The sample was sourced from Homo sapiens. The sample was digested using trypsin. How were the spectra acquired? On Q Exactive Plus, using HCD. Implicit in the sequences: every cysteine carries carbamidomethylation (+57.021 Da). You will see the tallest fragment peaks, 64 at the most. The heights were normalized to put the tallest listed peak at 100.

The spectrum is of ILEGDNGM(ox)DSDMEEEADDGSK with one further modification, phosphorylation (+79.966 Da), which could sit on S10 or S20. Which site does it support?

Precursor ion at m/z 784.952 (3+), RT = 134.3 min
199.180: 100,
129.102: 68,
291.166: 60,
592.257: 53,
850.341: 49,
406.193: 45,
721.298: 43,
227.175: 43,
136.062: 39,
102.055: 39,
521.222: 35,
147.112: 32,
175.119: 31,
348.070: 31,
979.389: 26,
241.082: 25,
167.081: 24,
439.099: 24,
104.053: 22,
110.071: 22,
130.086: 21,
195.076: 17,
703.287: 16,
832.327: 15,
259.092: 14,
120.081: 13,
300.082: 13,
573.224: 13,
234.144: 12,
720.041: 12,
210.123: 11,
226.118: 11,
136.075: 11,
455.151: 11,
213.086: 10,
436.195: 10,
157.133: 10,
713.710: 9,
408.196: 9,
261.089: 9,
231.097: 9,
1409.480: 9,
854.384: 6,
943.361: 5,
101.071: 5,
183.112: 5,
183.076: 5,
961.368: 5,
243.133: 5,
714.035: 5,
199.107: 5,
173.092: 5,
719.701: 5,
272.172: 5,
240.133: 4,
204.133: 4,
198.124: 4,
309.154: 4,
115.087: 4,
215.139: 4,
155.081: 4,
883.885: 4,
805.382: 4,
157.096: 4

The modified site is S10, giving ILEGDNGM(ox)DS(ph)DMEEEADDGSK. Putting the modification on S10 matches y3 at 291.166, y6 at 592.257 and y8 at 850.341; putting it on S20 does not.

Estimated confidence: 90%
Lower-ranked matches: ILEGDNGMDS(ph)DM(ox)EEEADDGSK [5%]
Identified fragments, assuming the first:
| m/z | ion |
|---|---|
| 147.112 | y1 |
| 234.144 | y2 |
| 291.166 | y3 |
| 406.193 | y4 |
| 521.222 | y5 |
| 592.257 | y6 |
| 721.298 | y7 |
| 850.341 | y8 |
| 979.389 | y9 |
| 227.175 | b2 |
| 129.102 | y1-H2O |
| 130.086 | y1-NH3 |
| 703.287 | y7-H2O |
| 832.327 | y8-H2O |
| 961.368 | y9-H2O |
| 199.180 | a2 |
| 215.139 | internal LE-CO |
| 231.097 | internal EE-CO |
| 241.082 | internal EE-H2O |
| 243.133 | internal LE |
| 259.092 | internal EE |
| 261.089 | internal ME |
| 102.055 | imm. E |
| 104.053 | imm. M |